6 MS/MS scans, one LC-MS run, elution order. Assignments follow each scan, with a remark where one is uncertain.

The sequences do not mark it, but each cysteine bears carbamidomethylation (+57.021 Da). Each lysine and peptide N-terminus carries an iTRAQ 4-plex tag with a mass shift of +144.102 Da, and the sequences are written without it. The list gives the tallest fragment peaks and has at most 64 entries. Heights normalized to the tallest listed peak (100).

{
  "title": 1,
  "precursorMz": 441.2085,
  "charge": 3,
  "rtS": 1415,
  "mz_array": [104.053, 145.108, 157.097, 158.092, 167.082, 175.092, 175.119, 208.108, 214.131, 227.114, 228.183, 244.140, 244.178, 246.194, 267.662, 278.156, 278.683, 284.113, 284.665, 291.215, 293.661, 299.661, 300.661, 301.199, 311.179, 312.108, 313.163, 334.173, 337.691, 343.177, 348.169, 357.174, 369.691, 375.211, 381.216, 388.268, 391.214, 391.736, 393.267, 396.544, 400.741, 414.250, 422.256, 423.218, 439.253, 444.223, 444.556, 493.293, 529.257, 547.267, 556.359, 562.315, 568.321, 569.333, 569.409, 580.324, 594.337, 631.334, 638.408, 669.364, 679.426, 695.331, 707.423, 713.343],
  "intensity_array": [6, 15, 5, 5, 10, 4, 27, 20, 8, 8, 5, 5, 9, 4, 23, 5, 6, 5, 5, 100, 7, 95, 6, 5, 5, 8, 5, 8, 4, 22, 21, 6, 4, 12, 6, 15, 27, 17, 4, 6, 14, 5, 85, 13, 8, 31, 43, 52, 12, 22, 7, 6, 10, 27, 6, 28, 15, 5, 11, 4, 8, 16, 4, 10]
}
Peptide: VM(+15.99)SS(+79.97)PSAMK, 80% / VM(+15.99)S(+79.97)SPSAMK, 20%
These differ only in where the modification sits.
Precursor neutral mass: 1320.604 Da
Peak labels for the leading candidate: 104.053 imm M; 145.108 cleaved tag; 244.178 b1+; 291.215 y1+; 391.214 b2+; 414.250 b3-CH4SO+; 422.256 y2+; 493.293 y3+; 547.267 b4-H3PO4+; 562.315 y4-H2O+; 580.324 y4+

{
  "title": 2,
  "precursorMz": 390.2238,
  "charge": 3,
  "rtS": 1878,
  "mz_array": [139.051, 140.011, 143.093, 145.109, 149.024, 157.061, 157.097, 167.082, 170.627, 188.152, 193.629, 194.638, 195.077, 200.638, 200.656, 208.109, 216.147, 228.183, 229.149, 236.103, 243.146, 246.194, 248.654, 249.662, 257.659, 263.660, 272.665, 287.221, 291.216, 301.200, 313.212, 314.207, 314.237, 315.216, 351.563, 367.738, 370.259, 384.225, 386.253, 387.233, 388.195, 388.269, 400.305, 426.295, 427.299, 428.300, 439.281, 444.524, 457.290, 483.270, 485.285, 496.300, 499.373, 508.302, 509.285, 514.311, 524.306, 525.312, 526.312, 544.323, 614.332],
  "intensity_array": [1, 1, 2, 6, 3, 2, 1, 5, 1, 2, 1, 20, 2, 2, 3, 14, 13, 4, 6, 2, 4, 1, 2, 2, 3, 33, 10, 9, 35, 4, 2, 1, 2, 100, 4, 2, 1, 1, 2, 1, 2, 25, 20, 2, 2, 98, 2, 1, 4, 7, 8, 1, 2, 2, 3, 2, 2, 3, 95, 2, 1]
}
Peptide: AVIVSS(+79.97)PK, 95%
Share of listed intensity explained: 59%
Bonds covered: 5 of 7
Precursor neutral mass: 1167.650 Da
Peak labels: 145.109 cleaved tag; 188.152 a1+; 194.638 y2++; 216.147 b1+; 229.149 y3-H3PO4++; 272.665 y4-H3PO4++; 287.221 a2+; 291.216 y1+; 315.216 b2+; 370.259 y2-H2O+; 384.225 precursor-H2O+++; 388.269 y2+; 400.305 a3+; 428.300 b3+; 457.290 y3-H3PO4+; 544.323 y4-H3PO4+

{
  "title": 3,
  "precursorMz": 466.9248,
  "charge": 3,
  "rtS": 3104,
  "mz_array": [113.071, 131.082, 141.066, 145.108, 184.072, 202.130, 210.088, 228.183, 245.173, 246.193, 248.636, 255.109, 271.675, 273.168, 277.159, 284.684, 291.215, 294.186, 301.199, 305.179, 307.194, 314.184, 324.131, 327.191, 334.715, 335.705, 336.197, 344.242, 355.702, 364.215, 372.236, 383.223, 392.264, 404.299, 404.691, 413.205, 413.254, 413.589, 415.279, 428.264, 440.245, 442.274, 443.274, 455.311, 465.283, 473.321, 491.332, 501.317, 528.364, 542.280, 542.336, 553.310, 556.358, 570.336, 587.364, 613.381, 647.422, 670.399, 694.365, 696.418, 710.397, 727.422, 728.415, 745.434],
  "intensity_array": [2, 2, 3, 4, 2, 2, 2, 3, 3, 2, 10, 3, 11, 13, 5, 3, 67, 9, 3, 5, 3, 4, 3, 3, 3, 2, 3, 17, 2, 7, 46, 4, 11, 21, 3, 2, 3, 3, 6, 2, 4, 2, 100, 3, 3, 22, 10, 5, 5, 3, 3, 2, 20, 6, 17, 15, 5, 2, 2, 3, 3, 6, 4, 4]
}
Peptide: GAVALGTNS(+79.97)LK, 90% / GAVALGT(+79.97)NSLK, 5%
These differ only in where the modification sits.
Share of listed intensity explained: 69%
Bonds covered: 8 of 10
Precursor neutral mass: 1397.753 Da
Peak labels for the leading candidate: 145.108 cleaved tag; 202.130 b1+; 245.173 a2+; 273.168 b2+; 291.215 y1+; 294.186 y4-H3PO4++; 344.242 a3+; 372.236 b3+; 404.299 y2+; 413.205 y6-H2O++; 415.279 a4+; 443.274 b4+; 465.283 y8-H3PO4++; 473.321 y3-H3PO4+; 528.364 a5+; 556.358 b5+; 587.364 y4-H3PO4+; 613.381 b6+; 696.418 b7-H2O+; 745.434 y6-H3PO4+

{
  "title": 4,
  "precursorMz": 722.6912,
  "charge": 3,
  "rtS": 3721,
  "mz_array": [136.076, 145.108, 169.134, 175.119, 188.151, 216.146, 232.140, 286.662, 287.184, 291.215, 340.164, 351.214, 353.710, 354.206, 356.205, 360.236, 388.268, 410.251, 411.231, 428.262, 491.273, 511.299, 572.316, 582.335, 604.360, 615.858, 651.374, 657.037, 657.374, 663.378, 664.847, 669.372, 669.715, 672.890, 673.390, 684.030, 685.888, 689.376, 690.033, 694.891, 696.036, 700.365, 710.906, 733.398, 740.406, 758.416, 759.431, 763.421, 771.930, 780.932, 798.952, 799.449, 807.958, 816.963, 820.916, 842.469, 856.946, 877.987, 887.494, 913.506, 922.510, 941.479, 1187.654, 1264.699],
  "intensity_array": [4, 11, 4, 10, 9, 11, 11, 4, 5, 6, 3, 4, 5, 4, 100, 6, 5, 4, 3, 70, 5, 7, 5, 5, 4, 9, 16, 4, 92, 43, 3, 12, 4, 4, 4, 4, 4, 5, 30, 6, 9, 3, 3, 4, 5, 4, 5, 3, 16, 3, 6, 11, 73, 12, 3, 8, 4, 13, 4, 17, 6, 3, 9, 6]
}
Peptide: AAS(+79.97)PPRPLLSNASAT(+79.97)PVGR, 99%
Share of listed intensity explained: 56%
Bonds covered: 8 of 18
Precursor neutral mass: 2165.052 Da
Peak labels: 145.108 cleaved tag; 175.119 y1+; 188.151 a1+; 216.146 b1+; 232.140 y2+; 287.184 b2+; 351.214 internal-PPR; 353.710 b6-H3PO4++; 356.205 b3-H3PO4+; 410.251 y4-H2O+; 411.231 y4-NH3+; 428.262 y4+; 511.299 y5-H3PO4+; 582.335 y6-H3PO4+; 615.858 b11-H3PO4++; 651.374 b12-H3PO4++; 664.847 b11++; 669.372 y7-H3PO4+; 690.033 precursor-H3PO4+++; 694.891 b13-H3PO4++; 700.365 b12++; 710.906 y14-H3PO4++; 740.406 y8-H3PO4+; 759.431 y15-H3PO4++; 807.958 y16-H3PO4++; 820.916 b15-H3PO4++; 856.946 y16++; 941.479 y10-H3PO4+; 1264.699 y13-H3PO4+

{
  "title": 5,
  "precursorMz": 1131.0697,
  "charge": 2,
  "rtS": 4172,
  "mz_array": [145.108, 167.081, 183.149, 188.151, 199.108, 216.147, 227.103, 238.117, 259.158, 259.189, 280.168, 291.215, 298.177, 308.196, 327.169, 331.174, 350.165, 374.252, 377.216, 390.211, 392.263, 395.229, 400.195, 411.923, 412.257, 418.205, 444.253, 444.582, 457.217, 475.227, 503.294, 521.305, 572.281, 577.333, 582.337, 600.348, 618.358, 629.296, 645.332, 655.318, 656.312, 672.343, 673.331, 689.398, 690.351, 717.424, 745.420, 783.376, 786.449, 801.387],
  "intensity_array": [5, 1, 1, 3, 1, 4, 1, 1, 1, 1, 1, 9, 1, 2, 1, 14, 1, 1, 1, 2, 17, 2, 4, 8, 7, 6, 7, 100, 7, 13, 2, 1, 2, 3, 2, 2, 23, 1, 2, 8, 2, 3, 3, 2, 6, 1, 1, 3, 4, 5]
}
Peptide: ADSGPTQPPLSLS(+79.97)PAPETK, 70% / ADSGPTQPPLS(+79.97)LSPAPETK, 25%
These differ only in where the modification sits.
Precursor neutral mass: 2260.125 Da
Peak labels for the leading candidate: 145.108 cleaved tag; 188.151 a1+; 199.108 internal-PT; 216.147 b1+; 227.103 internal-PE; 280.168 internal-PLS-H2O; 291.215 y1+; 298.177 internal-PLS; 308.196 internal-PPL; 327.169 internal-PTQ; 331.174 b2+; 374.252 y2-H2O+; 390.211 a3+; 392.263 y2+; 395.229 internal-PPLS; 400.195 b3-H2O+; 418.205 b3+; 457.217 b4-H2O+; 475.227 b4+; 503.294 y3-H2O+; 521.305 y3+; 572.281 b5+; 600.348 y4-H2O+; 618.358 y4+; 645.332 a6+; 655.318 b6-H2O+; 673.331 b6+; 689.398 y5+; 783.376 b7-H2O+; 786.449 y6+; 801.387 b7+

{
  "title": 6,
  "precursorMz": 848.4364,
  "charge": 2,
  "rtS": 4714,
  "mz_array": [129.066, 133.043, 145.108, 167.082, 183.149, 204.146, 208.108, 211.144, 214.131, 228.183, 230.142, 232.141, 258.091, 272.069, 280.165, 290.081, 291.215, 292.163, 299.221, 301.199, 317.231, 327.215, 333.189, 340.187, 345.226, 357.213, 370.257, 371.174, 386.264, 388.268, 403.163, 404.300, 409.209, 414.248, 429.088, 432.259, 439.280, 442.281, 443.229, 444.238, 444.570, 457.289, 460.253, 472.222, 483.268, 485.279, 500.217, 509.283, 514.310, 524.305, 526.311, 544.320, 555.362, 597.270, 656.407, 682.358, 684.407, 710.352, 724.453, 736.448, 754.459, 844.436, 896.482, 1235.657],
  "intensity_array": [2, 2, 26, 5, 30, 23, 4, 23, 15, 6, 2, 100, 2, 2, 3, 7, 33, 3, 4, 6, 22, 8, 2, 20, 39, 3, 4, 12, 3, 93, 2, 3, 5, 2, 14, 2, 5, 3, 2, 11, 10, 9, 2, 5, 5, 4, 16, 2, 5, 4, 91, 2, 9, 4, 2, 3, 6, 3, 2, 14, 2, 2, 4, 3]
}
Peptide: SIPLECPLSS(+79.97)PK, 95% / SIPLECPLS(+79.97)SPK, 5%
These differ only in where the modification sits.
Share of listed intensity explained: 66%
Bonds covered: 8 of 11
Precursor neutral mass: 1694.858 Da
Peak labels for the leading candidate: 133.043 imm C(cam); 145.108 cleaved tag; 183.149 internal-IP-CO; 204.146 a1+; 211.144 internal-IP; 232.141 b1+; 258.091 internal-CP; 272.069 internal-EC-H2O; 290.081 internal-EC; 291.215 y1+; 317.231 a2+; 327.215 b2-H2O+; 340.187 internal-PLE; 345.226 b2+; 370.257 y2-H2O+; 371.174 internal-CPL; 388.268 y2+; 403.163 internal-LEC; 442.281 b3+; 457.289 y3-H3PO4+; 500.217 internal-PLEC; 544.320 y4-H3PO4+; 555.362 b4+; 597.270 internal-PLECP; 656.407 a5+; 684.407 b5+; 710.352 internal-PLECPL; 754.459 y6-H3PO4+; 844.436 b6+

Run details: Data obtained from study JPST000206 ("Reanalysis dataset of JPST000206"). Sample: Homo sapiens. Conditions of this sample: strain: HCT116; material: cells; extract: IMAC phosphopeptide enrichment; itraq mix: metastatic clone (116, 117) and non-metastatic parent clone (114, 115). Protease for the digest: trypsin. The instrument used was LTQ Orbitrap Velos.